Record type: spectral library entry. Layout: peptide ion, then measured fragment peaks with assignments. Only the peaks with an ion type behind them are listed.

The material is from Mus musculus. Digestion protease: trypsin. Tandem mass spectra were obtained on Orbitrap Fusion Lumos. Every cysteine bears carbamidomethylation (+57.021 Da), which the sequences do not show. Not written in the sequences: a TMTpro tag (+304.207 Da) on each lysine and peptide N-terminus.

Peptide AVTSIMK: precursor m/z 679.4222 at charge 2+
305.21[73.9] intact tag
348.26[24.2] a1+
376.25[76.4] b1+
447.32[10.7] a2+
451.32[100.0] y1+
475.32[37.6] b2+
548.37[12.3] a3+
558.36[5.5] b3-H2O+
576.37[21.7] b3+
582.36[32.3] y2+
645.39[16.2] b4-H2O+
663.40[35.9] b4+
695.44[10.4] y3+
748.49[9.3] a5+
758.47[16.2] b5-H2O+
776.48[20.7] b5+
782.47[18.6] y4+
883.52[17.6] y5+
907.52[9.7] b6+
982.59[6.8] y6+
Assignment confidence: 99%

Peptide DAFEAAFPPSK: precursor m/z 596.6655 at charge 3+
120.08[100.0] immonium F
305.21[35.1] intact tag
318.21[24.4] y3++
420.24[14.1] b1+
451.32[80.5] y1+
491.28[24.5] b2+
538.35[34.9] y2+
635.40[51.5] y3+
638.35[29.6] b3+
732.46[87.9] y4+
767.39[52.4] b4+
838.43[46.5] b5+
909.46[41.0] b6+
1056.53[4.8] b7+
Assignment confidence: 99%

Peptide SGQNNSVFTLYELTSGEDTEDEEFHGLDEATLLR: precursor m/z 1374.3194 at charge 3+
110.07[14.5] immonium H
120.08[16.9] immonium F
136.08[13.4] immonium Y
158.09[4.1] y1-NH3+
175.12[25.3] y1+
187.14[4.8] int(TL-CO)
197.13[3.7] int(TL-H2O)
215.14[13.2] int(TL)
217.08[3.1] int(DT)
231.11[10.1] int(FT-H2O)
245.08[6.9] int(ED)
249.12[8.0] int(FT)
249.16[8.6] int(LY-CO)
265.12[5.2] int(YE-CO)
271.18[5.7] y2-NH3+
277.15[5.8] int(LY)
285.13[4.4] int(FH)
288.20[5.8] y2+
293.11[10.6] int(YE)
305.21[10.1] intact tag
356.11[3.2] int(EDE-H2O)
374.12[4.1] int(EDE)
392.25[18.3] b1+
401.29[5.1] y3+
406.20[4.0] int(LYE)
423.20[5.1] int(HGLD)
449.27[10.4] b2+
502.33[6.5] y4+
549.33[5.5] a3+
573.37[25.4] y5+
577.33[32.0] b3+
684.40[5.6] y6-H2O+
691.37[26.2] b4+
702.41[57.6] y6+
777.42[5.3] a5+
800.42[3.3] y7-NH3+
805.41[46.6] b5+
817.44[21.3] y7+
822.90[3.3] y14++
864.45[12.3] a6+
874.43[89.9] b6-H2O+
892.44[100.0] b6+
930.52[12.5] y8+
963.52[14.0] a7+
973.50[52.3] b7-H2O+
974.49[10.9] b7-NH3+
987.54[98.6] y9+
991.51[60.2] b7+
1107.58[3.1] y10-NH3+
1110.58[4.3] a8+
1121.56[3.1] b8-NH3+
1124.60[50.6] y10+
1138.58[35.8] b8+
1221.62[28.9] b9-H2O+
1239.63[30.2] b9+
1271.67[26.2] y11+
1334.70[3.8] b10-H2O+
1352.70[9.1] b10+
1400.71[11.9] y12+
1511.75[3.6] y13-H2O+
1529.76[20.2] y13+
1644.78[4.3] y14+
1874.88[8.8] y16+
Assignment confidence: 99%

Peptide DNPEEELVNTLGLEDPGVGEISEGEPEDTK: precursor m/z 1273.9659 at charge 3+
143.12[5.8] int(LG-CO)
155.08[14.5] int(PG)
171.11[3.7] int(LG)
187.07[5.9] int(GE)
199.11[4.3] int(PE-CO)
201.12[6.2] int(IS)
216.10[7.3] int(NT)
227.10[7.0] int(PE)
254.15[11.6] int(PGV)
259.09[8.7] int(EE)
270.11[8.4] int(DPG)
297.16[4.6] int(VNT-H2O)
305.21[11.8] intact tag
315.17[6.2] int(VNT)
356.14[4.5] int(PEE)
420.24[22.8] b1+
440.21[15.8] int(PGVGE)
447.25[5.2] y5++
451.32[28.3] y1+
485.19[5.3] int(PEEE)
506.29[4.2] a2+
534.28[42.7] b2+
552.37[32.8] y2+
553.30[9.6] int(PGVGEI)
667.39[19.2] y3+
760.38[26.2] b4+
796.44[4.8] y4+
861.42[4.0] a5+
875.48[4.5] y5-H2O+
889.42[57.1] b5+
893.49[100.0] y5+
990.47[7.2] a6+
1018.46[89.8] b6+
1079.55[22.9] y7+
1103.55[5.9] a7+
1113.53[8.4] b7-H2O+
1131.55[59.3] b7+
1202.62[3.9] a8+
1230.62[39.9] b8+
1295.63[22.8] y9+
1344.66[12.8] b9+
1408.72[4.2] y10+
1427.70[13.8] b10-H2O+
1445.70[10.7] b10+
1594.77[8.8] y12+
Assignment confidence: 99%